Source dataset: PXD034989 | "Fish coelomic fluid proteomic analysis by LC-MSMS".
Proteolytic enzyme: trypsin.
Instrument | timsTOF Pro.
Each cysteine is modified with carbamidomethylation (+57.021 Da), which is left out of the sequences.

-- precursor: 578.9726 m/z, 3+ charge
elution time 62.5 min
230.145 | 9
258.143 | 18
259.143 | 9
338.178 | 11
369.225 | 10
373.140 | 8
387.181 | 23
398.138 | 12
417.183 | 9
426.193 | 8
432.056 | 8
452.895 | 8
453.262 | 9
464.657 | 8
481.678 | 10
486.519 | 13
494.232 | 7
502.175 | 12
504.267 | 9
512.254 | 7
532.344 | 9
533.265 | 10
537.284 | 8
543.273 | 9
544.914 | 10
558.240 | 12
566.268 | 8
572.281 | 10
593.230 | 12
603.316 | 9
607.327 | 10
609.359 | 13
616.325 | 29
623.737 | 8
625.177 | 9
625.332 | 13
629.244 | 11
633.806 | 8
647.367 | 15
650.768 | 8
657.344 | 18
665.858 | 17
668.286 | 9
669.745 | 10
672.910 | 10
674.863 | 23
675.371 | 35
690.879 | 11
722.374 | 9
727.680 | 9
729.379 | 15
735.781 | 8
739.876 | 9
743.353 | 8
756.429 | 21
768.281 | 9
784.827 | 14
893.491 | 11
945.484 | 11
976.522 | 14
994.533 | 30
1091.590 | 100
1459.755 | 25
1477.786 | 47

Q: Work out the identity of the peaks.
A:
609.359 y5
756.429 y6
893.491 y7
994.533 y8
1091.590 y9
625.332 y11++
674.863 y12++
1477.786 y13
258.143 b3
387.181 b4
543.273 b6
976.522 y8-H2O
537.284 y9-H2O++
616.325 y11-H2O++
665.858 y12-H2O++
1459.755 y13-H2O

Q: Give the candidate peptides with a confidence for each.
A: TGVEVGTPTHFTIFTK (confident, 99%)

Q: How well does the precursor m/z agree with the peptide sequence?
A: Calc. m/z 578.9736, error -1.6 ppm.

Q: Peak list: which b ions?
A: b3, b4 and b6.

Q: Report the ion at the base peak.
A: The peak at m/z 1091.590 is assigned to y9, which represents the last 9 residues (PTHFTIFTK), charge 1+.

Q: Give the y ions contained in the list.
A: y5, y6, y7, y8, y9, y11, y12 and y13.